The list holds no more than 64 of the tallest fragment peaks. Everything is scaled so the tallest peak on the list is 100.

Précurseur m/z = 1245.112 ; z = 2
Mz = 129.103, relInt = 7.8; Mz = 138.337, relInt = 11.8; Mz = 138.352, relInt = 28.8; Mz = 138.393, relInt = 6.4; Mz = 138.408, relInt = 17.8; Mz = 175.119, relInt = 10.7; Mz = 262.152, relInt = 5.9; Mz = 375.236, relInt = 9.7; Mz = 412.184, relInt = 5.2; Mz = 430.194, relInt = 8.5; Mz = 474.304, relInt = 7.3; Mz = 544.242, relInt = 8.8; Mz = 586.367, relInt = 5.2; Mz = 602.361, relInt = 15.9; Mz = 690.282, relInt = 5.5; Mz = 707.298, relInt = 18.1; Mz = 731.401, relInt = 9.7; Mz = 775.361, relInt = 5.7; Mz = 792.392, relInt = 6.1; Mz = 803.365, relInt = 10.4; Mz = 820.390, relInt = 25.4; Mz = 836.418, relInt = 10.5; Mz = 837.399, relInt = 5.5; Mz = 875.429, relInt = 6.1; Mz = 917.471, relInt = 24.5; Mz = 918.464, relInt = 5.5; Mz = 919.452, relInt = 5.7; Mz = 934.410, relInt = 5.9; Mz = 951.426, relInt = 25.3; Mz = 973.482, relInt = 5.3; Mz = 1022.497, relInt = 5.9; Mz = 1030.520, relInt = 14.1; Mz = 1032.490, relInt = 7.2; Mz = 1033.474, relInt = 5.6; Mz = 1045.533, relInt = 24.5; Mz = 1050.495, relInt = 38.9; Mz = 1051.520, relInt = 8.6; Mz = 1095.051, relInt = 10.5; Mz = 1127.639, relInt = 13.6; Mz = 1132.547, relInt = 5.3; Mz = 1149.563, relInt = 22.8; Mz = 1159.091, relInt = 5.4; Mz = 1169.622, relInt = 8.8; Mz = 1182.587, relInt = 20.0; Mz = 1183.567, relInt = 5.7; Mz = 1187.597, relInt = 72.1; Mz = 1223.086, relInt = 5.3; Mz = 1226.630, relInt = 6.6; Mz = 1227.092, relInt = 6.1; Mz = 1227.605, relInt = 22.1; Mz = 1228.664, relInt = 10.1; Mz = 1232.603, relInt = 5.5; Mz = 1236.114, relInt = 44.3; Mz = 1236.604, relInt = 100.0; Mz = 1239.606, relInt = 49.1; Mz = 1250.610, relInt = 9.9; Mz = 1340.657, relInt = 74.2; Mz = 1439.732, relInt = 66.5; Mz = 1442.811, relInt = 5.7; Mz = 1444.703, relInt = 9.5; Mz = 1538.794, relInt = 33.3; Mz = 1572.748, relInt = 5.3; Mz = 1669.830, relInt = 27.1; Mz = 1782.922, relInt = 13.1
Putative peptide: DGKENYLMVVTGHQGEEGAVLSR (very strong, 99%)
Share of listed intensity explained: 81%
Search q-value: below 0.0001
Protein's organism: Methanococcus maripaludis
Observed mass: 2488.209 Da
Stretches of unproven order: G15-E16, G18-A19
Fragment matches:
y1: 175.119
y2: 262.152
y3: 375.236
y4: 474.304
y6: 602.361
y7: 731.401
y9: 917.471
y10: 1045.533
y11: 1182.587
y12: 1239.606
y13: 1340.657
y14: 1439.732
y15: 1538.794
y16: 1669.830
y17: 1782.922
y18^2: 973.482
y19^2: 1030.520
y20^2: 1095.051
y21^2: 1159.091
y22^2: 1187.597
b4: 430.194
b5: 544.242
b6: 707.298
b7: 820.390
b8: 951.426
b9: 1050.495
b10: 1149.563
b11: 1250.610
b13: 1444.703
b14: 1572.748
b4-18: 412.184
b6-17: 690.282
b7-17: 803.365
b8-17: 934.410
b9-18: 1032.490
b9-17: 1033.474
b10-17: 1132.547
b11-18: 1232.603
a7: 792.392
a9: 1022.497
precursor-18^2: 1236.114
precursor-17^2: 1236.604

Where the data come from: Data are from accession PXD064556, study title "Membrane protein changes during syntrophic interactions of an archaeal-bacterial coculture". The study covers Nitratidesulfovibrio vulgaris str. Hildenborough and Methanococcus maripaludis S2. Sample details: treatment: monoculture; material: whole cells; medium: CCMA medium, anaerobic, 37 °C; time: stationary phase. enzyme=trypsin. The measurements used Orbitrap Exploris 480 as the mass spectrometer and HCD for fragmentation.